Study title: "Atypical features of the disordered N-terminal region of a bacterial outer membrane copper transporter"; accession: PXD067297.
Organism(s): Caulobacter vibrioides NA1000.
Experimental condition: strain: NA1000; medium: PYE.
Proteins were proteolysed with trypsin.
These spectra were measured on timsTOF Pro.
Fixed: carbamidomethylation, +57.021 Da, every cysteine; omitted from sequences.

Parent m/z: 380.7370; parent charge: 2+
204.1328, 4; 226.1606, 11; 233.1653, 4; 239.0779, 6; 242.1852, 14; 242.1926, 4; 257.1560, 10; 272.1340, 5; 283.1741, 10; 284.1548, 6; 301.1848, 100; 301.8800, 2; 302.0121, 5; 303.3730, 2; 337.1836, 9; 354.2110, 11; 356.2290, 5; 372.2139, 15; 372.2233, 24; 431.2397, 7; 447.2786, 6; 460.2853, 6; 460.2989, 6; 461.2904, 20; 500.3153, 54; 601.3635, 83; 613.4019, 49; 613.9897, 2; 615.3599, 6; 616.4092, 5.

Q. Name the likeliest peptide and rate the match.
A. FLKAPGK
ID confidence: almost certain, 99%
Other candidates: none found

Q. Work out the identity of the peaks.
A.
204.1328  y2
233.1653  a2
242.1852  int. LK
283.1741  y3-H2O
284.1548  y3-NH3
301.1848  y3
354.2110  y4-H2O
372.2233  y4
460.2853  b4
500.3153  y5
613.4019  y6